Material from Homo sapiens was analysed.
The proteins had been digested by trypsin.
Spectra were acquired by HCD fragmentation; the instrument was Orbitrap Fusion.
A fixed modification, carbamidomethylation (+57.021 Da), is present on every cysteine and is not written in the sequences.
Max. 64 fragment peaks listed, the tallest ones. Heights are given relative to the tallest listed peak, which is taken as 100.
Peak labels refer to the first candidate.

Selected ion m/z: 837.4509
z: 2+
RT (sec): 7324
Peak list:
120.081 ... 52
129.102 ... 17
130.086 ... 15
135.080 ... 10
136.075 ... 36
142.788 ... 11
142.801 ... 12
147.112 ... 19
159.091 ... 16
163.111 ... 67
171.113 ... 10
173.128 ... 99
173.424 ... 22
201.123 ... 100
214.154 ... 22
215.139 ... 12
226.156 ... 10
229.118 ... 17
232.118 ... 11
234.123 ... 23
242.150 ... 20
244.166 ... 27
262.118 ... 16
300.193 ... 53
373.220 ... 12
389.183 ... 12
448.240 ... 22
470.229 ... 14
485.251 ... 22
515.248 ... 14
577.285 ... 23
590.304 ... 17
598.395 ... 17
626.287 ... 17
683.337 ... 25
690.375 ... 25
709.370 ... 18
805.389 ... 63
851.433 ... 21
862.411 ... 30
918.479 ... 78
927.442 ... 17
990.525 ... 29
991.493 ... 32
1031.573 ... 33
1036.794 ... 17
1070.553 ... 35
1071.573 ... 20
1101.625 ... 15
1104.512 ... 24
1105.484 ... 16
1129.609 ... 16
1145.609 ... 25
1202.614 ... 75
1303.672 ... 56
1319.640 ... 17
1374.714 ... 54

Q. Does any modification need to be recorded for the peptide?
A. No.

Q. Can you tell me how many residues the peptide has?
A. It contains 16 residues.

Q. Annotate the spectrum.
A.
  147.112 y1 +K
  448.240 y4 +ETA
  577.285 y5 +E
  690.375 y6 +L
  805.389 y7 +D
  918.479 y8 +L
  1031.573 y9 +L
  1145.609 y10 +N
  1202.614 y11 +G
  1303.672 y12 +T
  1374.714 y13 +A
  201.123 b2 +SL
  300.193 b3 +V
  129.102 y1-H2O
  130.086 y1-NH3
  173.128 a2
  171.113 internal-VA
  229.118 internal-LD

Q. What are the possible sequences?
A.
#1 SLVATGNLLDLEETAK 99%